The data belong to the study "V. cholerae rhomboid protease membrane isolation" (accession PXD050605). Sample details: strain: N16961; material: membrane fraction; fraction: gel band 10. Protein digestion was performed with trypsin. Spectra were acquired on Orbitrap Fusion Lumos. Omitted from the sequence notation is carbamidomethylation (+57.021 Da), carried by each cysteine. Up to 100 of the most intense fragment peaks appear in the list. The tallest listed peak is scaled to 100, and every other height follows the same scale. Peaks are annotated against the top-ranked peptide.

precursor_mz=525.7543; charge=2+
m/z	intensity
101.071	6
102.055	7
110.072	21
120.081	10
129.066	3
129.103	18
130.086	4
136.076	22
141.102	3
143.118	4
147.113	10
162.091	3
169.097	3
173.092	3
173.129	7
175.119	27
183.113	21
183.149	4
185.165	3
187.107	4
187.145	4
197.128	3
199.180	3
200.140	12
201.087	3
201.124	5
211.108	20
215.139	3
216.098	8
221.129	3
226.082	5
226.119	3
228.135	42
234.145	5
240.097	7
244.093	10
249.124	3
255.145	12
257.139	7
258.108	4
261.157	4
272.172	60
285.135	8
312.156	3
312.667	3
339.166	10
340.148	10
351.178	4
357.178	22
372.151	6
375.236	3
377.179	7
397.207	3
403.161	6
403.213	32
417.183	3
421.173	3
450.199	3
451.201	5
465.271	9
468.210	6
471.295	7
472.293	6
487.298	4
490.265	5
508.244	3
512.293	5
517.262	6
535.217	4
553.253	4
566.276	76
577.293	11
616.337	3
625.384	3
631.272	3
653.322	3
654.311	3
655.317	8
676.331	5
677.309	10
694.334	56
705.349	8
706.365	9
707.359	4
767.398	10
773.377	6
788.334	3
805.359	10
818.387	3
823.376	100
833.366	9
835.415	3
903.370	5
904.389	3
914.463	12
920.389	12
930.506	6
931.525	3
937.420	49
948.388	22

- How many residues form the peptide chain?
  Its length is 8 residues.

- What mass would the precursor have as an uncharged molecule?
  Taking the proton mass 1.00728 off the m/z and then multiplying by 2 gives 1049.494 Da.

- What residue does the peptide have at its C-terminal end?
  R, arginine.

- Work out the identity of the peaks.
  - Q immonium, 101.07
- E immonium, 102.06
- Y immonium, 136.08
- y1, 175.12
- a2, 200.14
- b2-17, 211.11
- internal-NE-28, 216.10
- internal-NE-18, 226.08
- b2, 228.14
- internal-EQ-18, 240.10
- internal-NE, 244.09
- y2-17, 255.15
- internal-EQ, 258.11
- y2, 272.17
- b3-18, 339.17
- b3-17, 340.15
- b3, 357.18
- internal-NEQ, 372.15
- internal-EQY-18, 403.16
- y3, 403.21
- internal-EQY, 421.17
- b4-17, 468.21
- internal-NEQY, 535.22
- y4, 566.28
- b5-17, 631.27
- y5-17, 677.31
- y5, 694.33
- y6-18, 805.36
- y6, 823.38
- y7-17, 920.39
- y7, 937.42

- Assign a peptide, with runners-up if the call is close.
  1) LNEQYMPR | 0.99